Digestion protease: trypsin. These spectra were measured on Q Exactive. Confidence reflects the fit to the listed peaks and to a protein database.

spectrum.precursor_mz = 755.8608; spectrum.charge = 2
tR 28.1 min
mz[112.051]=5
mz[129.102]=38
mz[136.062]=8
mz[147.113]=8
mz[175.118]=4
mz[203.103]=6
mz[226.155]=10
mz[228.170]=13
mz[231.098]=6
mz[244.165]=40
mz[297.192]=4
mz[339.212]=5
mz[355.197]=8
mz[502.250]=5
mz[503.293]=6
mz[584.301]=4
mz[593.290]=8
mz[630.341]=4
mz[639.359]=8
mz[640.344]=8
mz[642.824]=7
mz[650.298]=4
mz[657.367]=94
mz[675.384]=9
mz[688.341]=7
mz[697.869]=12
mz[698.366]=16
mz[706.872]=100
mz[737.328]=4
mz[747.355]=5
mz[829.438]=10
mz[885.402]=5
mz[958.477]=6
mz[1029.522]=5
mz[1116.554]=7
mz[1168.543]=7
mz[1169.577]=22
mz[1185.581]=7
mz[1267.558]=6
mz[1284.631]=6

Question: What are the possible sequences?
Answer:
* KVS(ph)SAEGAAKEEPK: 0.95

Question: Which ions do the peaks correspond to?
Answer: y1-H2O (129.102); y1 (147.113); y2-H2O (226.155); b2 (228.170); y2 (244.165); b3-H3PO4 (297.192); y3-H2O (355.197); y4 (502.250); b6-H3PO4 (584.301); y12-H3PO4(2+) (593.290); y5 (630.341); y13-H3PO4(2+) (642.824); parent-H3PO4(2+) (706.872); parent-NH3(2+) (747.355); y8 (829.438); y9 (958.477); y10 (1029.522); y11 (1116.554); b12-H3PO4 (1169.577); y12-H3PO4 (1185.581); b12 (1267.558); y13-H3PO4 (1284.631)

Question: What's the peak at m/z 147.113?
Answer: m/z 147.113 is y1: the last residue (K), charge 1+.

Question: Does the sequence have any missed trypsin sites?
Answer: n = 2; after K1 and K10.

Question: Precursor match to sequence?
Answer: Taking 755.8611 as the calculated m/z, the error equals -0.4 ppm.

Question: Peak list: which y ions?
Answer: y1, y2, y4, y5, y8, y9, y10 and y11.